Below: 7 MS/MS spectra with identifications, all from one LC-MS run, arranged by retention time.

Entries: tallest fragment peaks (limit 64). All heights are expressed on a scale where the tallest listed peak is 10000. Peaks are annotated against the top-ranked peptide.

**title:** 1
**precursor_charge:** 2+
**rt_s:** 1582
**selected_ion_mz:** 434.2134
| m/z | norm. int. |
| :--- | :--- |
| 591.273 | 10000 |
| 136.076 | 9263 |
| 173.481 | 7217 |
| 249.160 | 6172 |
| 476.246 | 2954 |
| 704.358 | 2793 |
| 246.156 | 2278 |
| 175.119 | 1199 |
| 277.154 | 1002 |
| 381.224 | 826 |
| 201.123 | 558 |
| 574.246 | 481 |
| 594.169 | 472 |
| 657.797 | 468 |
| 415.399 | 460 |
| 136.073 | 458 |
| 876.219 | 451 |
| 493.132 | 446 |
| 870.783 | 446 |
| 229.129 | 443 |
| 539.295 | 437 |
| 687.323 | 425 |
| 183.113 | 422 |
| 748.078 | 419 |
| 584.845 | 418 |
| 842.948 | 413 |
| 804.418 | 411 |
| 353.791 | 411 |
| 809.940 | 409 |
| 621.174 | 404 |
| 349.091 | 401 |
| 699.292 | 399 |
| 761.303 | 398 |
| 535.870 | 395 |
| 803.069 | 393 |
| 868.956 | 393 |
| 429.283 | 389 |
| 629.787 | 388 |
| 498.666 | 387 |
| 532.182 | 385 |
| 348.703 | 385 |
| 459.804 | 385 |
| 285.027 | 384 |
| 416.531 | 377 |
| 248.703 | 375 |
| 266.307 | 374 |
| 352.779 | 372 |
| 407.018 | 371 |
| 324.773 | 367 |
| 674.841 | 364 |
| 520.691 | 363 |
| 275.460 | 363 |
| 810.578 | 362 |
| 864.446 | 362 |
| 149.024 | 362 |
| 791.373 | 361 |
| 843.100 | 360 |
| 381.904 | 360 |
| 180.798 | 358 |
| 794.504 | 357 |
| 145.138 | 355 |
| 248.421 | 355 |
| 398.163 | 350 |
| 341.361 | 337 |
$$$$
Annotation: 175.12 y1; 246.16 y2; 476.25 y4; 591.27 y5; 704.36 y6; 277.15 b2; 229.13 y2-NH3; 574.25 y5-NH3; 687.32 y6-NH3; 249.16 a2; 136.08 imm(Y)
Possible sequences:
1. YLDTEAR (98%)
Formula: C37H58N10O14 | Precursor error: -1.3 ppm | Species: Chlamydomonas reinhardtii | Observed mass: 866.412 Da

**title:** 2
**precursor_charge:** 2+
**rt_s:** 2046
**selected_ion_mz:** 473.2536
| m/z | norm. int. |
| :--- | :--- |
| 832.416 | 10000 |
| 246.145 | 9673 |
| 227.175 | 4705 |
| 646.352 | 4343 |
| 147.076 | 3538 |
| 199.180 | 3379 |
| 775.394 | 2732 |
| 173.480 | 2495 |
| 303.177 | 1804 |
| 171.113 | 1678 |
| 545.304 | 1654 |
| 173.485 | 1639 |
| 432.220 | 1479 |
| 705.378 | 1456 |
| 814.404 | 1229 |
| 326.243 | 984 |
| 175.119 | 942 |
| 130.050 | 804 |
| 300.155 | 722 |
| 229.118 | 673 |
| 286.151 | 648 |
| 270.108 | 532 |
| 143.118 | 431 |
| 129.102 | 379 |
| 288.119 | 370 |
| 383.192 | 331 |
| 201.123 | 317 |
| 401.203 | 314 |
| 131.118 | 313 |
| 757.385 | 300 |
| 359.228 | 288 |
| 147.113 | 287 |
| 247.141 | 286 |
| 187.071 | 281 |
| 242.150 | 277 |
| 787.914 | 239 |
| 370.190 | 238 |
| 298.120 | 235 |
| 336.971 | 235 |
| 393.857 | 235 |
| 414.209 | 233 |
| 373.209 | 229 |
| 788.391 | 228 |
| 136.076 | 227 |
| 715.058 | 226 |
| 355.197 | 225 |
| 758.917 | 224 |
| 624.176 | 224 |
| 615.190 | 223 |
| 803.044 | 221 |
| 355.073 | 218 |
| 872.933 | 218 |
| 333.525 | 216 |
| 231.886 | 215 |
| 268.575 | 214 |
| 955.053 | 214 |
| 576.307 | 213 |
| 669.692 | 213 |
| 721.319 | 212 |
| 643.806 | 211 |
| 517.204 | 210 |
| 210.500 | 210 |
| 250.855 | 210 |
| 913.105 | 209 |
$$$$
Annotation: 175.12 y1; 432.22 y3; 545.30 y4; 646.35 y5; 775.39 y6; 171.11 b2; 300.16 b3; 401.20 b4; 286.15 y2-H2O; 414.21 y3-H2O; 757.39 y6-H2O; 383.19 b4-H2O; 143.12 a2; 373.21 a4
Possible sequences:
1. VAETLQER (95%)
Formula: C39H68N12O15 | Precursor error: -0.1 ppm | Species: Chlamydomonas reinhardtii | Observed mass: 944.493 Da

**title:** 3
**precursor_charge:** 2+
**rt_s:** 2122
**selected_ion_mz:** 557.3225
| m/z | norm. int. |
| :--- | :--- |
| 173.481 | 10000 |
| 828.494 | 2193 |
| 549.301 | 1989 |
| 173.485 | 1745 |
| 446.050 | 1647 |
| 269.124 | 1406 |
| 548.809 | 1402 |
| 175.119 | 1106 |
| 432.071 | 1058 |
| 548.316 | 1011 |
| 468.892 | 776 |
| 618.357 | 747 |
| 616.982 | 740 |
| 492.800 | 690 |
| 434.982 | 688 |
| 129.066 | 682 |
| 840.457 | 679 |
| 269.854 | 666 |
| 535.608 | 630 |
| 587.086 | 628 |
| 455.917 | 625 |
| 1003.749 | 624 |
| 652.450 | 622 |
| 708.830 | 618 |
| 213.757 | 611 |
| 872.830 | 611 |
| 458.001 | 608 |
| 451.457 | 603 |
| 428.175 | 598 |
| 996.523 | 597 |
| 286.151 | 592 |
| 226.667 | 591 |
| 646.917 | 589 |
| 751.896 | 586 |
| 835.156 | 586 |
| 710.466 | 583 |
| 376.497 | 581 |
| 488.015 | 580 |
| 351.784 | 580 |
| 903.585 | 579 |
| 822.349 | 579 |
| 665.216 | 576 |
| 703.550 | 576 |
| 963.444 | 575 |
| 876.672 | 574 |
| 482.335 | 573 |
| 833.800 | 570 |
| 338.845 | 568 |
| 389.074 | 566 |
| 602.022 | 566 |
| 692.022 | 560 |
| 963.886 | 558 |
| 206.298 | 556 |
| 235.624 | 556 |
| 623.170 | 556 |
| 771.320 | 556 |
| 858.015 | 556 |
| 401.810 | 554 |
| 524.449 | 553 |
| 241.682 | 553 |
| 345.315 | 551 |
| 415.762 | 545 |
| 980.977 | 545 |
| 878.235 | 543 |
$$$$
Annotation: 175.12 y1; 618.36 y6; 828.49 y8; 492.80 y9++; 286.15 b2; 840.46 b8; 269.12 b2-NH3; 548.32 precursor-H2O++; 548.81 precursor-NH3++
Possible sequences:
1. ERPLSGTVVR (99%)
Formula: C47H84N16O15 | Precursor error: +0.2 ppm | Species: Chlamydomonas reinhardtii | Observed mass: 1112.630 Da

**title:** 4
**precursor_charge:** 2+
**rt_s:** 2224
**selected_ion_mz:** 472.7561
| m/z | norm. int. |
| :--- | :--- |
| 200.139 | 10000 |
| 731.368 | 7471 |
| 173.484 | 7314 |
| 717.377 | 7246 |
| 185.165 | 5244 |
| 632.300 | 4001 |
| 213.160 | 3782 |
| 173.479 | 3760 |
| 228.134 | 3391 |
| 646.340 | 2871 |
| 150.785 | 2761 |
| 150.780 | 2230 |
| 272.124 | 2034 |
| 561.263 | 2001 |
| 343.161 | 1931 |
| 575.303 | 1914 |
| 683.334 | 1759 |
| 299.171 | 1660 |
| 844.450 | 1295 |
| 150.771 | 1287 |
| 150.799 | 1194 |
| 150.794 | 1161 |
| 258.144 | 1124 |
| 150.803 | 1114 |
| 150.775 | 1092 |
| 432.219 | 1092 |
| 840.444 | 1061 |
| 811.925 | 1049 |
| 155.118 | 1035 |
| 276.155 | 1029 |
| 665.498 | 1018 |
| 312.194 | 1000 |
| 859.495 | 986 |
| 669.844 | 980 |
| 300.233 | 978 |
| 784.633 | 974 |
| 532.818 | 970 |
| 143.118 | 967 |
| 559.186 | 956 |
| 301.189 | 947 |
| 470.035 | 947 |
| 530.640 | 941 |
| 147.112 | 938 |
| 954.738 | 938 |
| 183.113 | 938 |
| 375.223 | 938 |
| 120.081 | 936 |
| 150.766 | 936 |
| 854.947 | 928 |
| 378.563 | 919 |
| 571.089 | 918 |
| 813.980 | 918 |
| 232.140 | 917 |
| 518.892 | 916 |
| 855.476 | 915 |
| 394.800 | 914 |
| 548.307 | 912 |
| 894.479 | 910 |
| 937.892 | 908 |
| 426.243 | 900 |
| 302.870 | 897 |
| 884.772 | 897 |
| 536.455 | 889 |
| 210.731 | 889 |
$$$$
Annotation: 147.11 y1; 276.16 y2; 375.22 y3; 575.30 y5; 646.34 y6; 717.38 y7; 228.13 b2; 299.17 b3; 258.14 y2-H2O; 200.14 a2; 272.12 internal AAE; 343.16 internal AAEA
Possible sequences:
1. NLAAEAVEK (99%)
Formula: C40H69N11O15 | Precursor error: +0.2 ppm | Species: Chlamydomonas reinhardtii | Observed mass: 943.498 Da

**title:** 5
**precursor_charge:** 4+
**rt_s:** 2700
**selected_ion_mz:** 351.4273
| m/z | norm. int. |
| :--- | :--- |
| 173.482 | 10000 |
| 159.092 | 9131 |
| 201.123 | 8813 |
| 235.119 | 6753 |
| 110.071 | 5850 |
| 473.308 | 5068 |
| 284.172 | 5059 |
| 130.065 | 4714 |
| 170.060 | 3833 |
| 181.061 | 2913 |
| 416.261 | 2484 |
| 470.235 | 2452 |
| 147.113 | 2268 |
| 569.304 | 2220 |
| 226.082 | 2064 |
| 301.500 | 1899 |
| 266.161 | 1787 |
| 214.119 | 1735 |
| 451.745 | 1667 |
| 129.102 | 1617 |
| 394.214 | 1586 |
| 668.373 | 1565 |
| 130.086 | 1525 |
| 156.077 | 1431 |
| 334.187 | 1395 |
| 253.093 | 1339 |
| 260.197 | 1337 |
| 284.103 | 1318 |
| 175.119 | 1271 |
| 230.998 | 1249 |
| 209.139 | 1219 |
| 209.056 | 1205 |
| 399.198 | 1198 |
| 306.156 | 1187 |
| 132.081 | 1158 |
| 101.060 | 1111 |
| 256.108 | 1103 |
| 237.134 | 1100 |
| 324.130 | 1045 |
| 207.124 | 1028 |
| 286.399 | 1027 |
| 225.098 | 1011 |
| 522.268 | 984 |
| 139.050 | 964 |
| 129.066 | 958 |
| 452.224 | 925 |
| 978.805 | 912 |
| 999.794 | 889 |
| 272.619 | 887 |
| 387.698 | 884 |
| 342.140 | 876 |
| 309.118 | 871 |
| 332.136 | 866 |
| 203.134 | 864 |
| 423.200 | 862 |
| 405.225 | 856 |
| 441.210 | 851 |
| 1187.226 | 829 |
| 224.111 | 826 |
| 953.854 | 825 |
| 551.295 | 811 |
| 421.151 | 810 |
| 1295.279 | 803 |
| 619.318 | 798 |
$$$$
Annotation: 147.11 y1; 284.17 y2; 399.20 y3; 470.24 y4; 569.30 y5; 668.37 y6; 451.75 y8++; 301.50 y8+++; 129.10 y1-H2O; 130.09 y1-NH3; 266.16 y2-H2O; 452.22 y4-H2O; 551.30 y5-H2O; 394.21 y7-H2O++; 226.08 b2-H2O; 306.16 internal APH; 324.13 internal ADH; 334.19 internal PHV; 405.23 internal APHV; 423.20 internal VADH; 619.32 internal PHVVAD; 110.07 imm(H); 159.09 imm(W)
Possible sequences:
1. ENWAPHVVADHK (99%)
Formula: C63H91N19O18 | Precursor error: +0.8 ppm | Species: Chlamydomonas reinhardtii | Observed mass: 1401.680 Da

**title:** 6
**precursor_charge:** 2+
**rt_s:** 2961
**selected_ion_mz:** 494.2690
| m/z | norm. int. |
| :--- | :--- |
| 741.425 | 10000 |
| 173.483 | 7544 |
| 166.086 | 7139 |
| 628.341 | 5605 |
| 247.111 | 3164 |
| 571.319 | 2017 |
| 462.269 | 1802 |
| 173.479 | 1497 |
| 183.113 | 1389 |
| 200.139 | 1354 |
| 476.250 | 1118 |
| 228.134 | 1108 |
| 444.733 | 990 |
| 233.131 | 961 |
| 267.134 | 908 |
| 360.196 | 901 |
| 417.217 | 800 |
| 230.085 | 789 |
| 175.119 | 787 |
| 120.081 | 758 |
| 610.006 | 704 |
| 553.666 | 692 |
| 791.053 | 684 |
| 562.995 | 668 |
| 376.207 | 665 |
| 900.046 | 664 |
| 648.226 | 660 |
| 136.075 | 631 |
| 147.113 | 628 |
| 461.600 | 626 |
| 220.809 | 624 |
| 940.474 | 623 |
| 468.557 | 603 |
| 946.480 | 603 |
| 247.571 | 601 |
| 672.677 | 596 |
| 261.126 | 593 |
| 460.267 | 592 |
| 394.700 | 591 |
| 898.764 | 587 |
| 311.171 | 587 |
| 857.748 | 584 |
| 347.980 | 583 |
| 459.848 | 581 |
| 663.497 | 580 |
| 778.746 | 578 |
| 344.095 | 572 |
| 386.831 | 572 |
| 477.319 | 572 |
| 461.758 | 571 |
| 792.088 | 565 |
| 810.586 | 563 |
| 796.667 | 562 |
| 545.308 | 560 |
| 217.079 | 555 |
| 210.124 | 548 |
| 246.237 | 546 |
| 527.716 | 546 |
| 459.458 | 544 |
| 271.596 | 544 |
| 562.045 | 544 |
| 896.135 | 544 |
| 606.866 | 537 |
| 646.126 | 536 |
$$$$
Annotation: 175.12 y1; 571.32 y5; 628.34 y6; 741.43 y7; 444.73 y8++; 247.11 b2; 360.20 b3; 417.22 b4; 183.11 b2-CH4SO; 462.27 precursor-CH4SO++
Possible sequences:
1. VM(+15.99)LGPEVAR (99%)
Formula: C42H74N12O13S | Precursor error: +1.6 ppm | Species: Chlamydomonas reinhardtii | Observed mass: 986.523 Da

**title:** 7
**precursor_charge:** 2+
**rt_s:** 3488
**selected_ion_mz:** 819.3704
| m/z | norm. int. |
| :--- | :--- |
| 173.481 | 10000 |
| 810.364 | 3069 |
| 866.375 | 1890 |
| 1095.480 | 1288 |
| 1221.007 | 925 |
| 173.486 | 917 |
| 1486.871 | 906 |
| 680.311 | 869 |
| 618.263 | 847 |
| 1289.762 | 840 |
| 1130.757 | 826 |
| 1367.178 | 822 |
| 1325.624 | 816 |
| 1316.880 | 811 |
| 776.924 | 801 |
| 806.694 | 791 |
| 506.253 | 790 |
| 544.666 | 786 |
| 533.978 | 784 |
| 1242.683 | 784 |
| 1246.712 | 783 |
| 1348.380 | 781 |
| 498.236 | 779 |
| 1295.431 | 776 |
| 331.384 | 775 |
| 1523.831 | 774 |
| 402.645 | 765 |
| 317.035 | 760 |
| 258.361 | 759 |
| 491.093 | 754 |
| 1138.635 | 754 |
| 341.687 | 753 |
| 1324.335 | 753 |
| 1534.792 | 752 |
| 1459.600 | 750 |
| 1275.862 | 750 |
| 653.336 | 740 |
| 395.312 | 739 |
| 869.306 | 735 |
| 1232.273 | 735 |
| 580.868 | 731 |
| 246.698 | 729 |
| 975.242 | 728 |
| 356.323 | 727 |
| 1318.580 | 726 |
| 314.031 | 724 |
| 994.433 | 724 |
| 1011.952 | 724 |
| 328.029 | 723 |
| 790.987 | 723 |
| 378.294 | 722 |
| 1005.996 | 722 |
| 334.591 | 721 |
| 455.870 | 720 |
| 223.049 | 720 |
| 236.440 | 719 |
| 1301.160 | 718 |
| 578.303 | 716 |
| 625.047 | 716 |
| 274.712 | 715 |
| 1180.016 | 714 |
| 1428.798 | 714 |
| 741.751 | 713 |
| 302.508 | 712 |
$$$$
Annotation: 680.31 y5; 866.38 y7; 994.43 y8; 1095.48 y9; 810.36 precursor-H2O++
Possible sequences:
1. QIDWTQGENNNYR (90%)
Formula: C69H100N22O25 | Precursor error: +2.0 ppm | Species: Chlamydomonas reinhardtii | Observed mass: 1636.726 Da

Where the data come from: Species sampled: Chlamydomonas reinhardtii. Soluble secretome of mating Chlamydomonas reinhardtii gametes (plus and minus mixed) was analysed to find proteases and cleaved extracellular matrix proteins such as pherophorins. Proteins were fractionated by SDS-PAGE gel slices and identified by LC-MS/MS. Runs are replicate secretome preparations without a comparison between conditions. Recorded for this sample: material: soluble secretome of mating gametes; extract: SDS-PAGE gel slice, tryptic digest. Digestion: trypsin. The fragmentation method was HCD, and the measurements were made on Orbitrap Fusion.